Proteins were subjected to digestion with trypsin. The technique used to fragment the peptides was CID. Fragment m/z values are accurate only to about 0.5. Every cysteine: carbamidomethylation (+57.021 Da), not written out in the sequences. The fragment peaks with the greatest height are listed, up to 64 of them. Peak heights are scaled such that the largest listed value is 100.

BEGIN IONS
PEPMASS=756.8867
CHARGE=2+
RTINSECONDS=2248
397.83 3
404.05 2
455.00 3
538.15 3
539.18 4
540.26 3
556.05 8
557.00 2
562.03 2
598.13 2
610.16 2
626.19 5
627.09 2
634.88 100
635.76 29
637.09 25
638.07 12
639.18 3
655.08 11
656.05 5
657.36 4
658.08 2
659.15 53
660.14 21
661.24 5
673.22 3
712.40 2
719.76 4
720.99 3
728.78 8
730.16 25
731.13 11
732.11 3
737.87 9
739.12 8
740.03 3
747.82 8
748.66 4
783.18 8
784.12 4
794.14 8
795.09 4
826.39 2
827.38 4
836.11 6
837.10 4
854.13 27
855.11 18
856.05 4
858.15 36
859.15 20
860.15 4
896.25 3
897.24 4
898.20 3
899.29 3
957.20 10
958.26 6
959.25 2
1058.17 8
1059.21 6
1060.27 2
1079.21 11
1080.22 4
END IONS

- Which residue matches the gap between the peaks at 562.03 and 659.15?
  The spacing comes out at 97.12. That corresponds to proline (P), residue mass 97.05.

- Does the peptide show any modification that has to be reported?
  No, none.

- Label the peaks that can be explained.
  y3 +QTR 404.05, y5 +GT 562.03, y6 +P 659.15, y7 +A 730.16, y8 +Q 858.15, y9 +V 957.20, y12(2+) +PLT 634.88, b4 455.00, b5 +T 556.05, b6 +V 655.08, b7 +Q 783.18, b8 +A 854.13, b6-H2O 637.09, b8-H2O 836.11, p-H2O(2+) 747.82, b5 iso1 557.00, b6-H2O iso1 638.07, b6 iso1 656.05, y6 iso1 660.14, y7 iso1 731.13, b7 iso1 784.12, b8 iso1 855.11, y8 iso1 859.15, y9 iso1 958.26

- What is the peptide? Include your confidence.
  DEPLTVQAPGTQTR
Assignment confidence: 99%

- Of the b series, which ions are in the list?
  b4, b5, b6, b7 and b8.

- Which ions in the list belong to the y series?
  y3, y5, y6, y7, y8, y9 and y12.

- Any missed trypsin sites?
  Count: 0.

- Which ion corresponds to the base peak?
  The ion y12(2+) gives the peak at m/z 634.88; it corresponds to the last 12 residues (PLTVQAPGTQTR), charge 2+.